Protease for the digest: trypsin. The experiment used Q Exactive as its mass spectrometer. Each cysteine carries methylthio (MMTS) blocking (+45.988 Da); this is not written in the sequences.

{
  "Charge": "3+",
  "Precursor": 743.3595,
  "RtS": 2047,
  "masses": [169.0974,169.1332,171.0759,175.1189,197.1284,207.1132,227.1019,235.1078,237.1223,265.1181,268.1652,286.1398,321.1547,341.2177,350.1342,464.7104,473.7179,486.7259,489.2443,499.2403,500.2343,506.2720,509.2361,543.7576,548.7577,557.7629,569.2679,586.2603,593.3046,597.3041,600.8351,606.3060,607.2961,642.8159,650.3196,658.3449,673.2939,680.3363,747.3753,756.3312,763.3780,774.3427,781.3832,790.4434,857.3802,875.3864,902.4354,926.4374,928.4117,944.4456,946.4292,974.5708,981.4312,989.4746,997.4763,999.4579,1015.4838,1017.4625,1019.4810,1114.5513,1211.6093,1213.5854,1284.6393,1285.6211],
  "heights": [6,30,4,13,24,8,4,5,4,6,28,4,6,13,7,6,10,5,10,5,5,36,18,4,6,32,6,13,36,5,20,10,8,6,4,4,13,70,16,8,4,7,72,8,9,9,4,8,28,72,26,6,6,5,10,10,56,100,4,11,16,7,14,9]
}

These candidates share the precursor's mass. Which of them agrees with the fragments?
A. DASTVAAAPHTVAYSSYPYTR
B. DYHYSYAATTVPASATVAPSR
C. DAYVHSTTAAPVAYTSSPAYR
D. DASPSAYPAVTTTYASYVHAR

DAYVHSTTAAPVAYTSSPAYR, choice C. How many b and y ions match? 1 for A, 1 for B, 23 for C and 1 for D.

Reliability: very high, 99%
Marked peaks:
y1: 175.12
y4: 506.27
y5: 593.30
y6: 680.34
y7: 781.38
y8: 944.45
y9: 1015.48
y10: 1114.55
y11: 1211.61
y11++: 606.31
b3: 350.13
b5: 586.26
b6: 673.29
b7: 774.34
b8: 875.39
b9: 946.43
b9++: 473.72
b10: 1017.46
b10++: 509.24
b11++: 557.76
b12: 1213.59
b12++: 607.30
b13++: 642.82
y2-NH3: 321.15
y4-NH3: 489.24
y7-H2O: 763.38
y8-H2O: 926.44
y9-H2O: 997.48
y9-H2O++: 499.24
y11-H2O++: 597.30
b7-H2O: 756.33
b8-H2O: 857.38
b9-H2O: 928.41
b9-H2O++: 464.71
b10-H2O: 999.46
b10-H2O++: 500.23
b11-H2O++: 548.76
a10: 989.47
AP internal: 169.10
PV-CO internal: 169.13
PV internal: 197.13
AY-CO internal: 207.11
AY internal: 235.11
YT-CO internal: 237.12
YT internal: 265.12
APV internal: 268.17